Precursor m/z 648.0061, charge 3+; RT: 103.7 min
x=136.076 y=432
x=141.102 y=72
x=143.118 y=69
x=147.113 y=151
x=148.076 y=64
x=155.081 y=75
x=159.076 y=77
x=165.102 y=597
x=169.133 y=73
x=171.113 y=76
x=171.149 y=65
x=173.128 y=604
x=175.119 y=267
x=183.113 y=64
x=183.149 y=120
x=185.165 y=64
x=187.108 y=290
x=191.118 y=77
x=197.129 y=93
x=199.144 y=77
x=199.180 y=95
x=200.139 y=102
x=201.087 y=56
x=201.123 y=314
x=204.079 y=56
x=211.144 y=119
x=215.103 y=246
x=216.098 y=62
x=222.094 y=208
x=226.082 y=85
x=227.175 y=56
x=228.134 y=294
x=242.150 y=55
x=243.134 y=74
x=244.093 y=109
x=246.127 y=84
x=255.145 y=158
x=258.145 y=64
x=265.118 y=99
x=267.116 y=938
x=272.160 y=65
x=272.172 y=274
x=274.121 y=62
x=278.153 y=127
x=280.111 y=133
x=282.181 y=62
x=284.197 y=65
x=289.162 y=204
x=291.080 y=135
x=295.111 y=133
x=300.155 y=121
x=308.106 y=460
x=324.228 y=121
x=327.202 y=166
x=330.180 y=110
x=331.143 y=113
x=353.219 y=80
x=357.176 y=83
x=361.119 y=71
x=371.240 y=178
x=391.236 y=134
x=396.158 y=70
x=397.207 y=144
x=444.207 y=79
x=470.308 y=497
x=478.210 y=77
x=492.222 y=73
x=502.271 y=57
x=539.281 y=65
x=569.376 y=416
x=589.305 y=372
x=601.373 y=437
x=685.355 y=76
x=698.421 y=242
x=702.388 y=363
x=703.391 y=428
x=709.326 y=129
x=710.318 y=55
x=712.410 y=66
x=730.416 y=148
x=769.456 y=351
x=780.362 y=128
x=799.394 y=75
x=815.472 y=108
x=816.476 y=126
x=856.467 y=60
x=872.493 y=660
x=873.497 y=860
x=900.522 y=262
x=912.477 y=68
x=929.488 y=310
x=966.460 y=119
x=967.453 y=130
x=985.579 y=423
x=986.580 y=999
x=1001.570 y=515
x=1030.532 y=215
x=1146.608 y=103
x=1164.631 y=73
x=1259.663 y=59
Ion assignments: 175.119 is y1; 272.172 is y2; 371.240 is y3; 470.308 is y4; 569.376 is y5; 698.421 is y6; 769.456 is y7; 929.488 is y8; 1030.532 is y9; 201.123 is b2; 444.207 is b4; 685.355 is b6; 799.394 is b7; 912.477 is b8; 255.145 is y2-NH3; 183.113 is b2-H2O; 539.281 is b5-H2O; 173.128 is a2; 300.155 is int(AEV); 357.176 is int(NEL); 361.119 is int(C(+57.02)AE)
Possible identities:
- TVNELQNLTC(+57.02)AEVVVPR (prob. 99%)
Formula: C82H140N24O28S; Monoisotopic mass: 1940.9990 Da; Precursor mass error: -1.3 ppm; Matched intensity: 24%; Bonds covered: 13 of 16; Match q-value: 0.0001; From protein: Insulin-like growth factor 2 mRNA binding protein 3 (igf2bp3, A0A8C4EHL6); Protein positions: 535-551; Observed mass: 1940.996 Da; Stretches of unproven order: T1-V2, N3-E4, L5-Q6

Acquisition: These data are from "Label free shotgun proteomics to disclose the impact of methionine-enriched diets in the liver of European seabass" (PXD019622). In terms of species, the sample is from Dicentrarchus labrax. Recorded for this sample: material: liver; time: 85 days of feeding. The sample was digested using trypsin. MS instrument: Q Exactive.